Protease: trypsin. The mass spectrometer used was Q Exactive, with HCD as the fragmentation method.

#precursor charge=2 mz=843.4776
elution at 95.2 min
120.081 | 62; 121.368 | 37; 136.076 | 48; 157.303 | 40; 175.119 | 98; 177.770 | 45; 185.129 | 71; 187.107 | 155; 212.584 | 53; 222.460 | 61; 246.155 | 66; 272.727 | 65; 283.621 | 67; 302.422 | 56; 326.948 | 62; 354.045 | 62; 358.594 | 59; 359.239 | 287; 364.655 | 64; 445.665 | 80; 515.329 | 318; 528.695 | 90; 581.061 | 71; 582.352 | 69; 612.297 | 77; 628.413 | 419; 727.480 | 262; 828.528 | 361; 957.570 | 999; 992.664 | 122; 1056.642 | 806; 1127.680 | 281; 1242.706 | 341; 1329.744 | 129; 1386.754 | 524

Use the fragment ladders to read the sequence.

Since the precursor at m/z 843.4776 has charge 2+, its neutral mass is 1684.941 Da.

y ladder, read from the C-terminal end, beginning with water plus a proton (19.018):
y1 175.119: +156.101 = R
y2 246.155: +71.036 = A
y3 359.239: +113.084 = L/I
y? 515.329: +156.090 = maybe R, or G + V; order not shown
y? 628.413: +113.084 = L/I
y? 727.480: +99.067 = V
y? 828.528: +101.048 = T
y? 957.570: +129.042 = E
y? 1056.642: +99.072 = V
y? 1127.680: +71.038 = A
y? 1242.706: +115.026 = D
y? 1329.744: +87.038 = S
y? 1386.754: +57.010 = G
Subtract the last y ion from the whole peptide (MH+): 299.19 = a stretch of undetermined residues

These steps get as far as {299.19}GSDAVETVL{156.090}LAR, leaving the gaps open. L is written for L/I.

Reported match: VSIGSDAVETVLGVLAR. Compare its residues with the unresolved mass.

VSI weighs 299.185, for the gap of 299.19.
GV weighs 156.090, for the gap of 156.090.
The peptide's calculated mass is 1684.936 Da.

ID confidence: 0.99
Fragment matches:
m/z 175.119: y1
m/z 185.129: int. LA
m/z 187.107: b2
m/z 246.155: y2
m/z 359.239: y3
m/z 515.329: y5
m/z 612.297: b7-H2O
m/z 628.413: y6
m/z 727.480: y7
m/z 828.528: y8
m/z 957.570: y9
m/z 1056.642: y10
m/z 1127.680: y11
m/z 1242.706: y12
m/z 1329.744: y13
m/z 1386.754: y14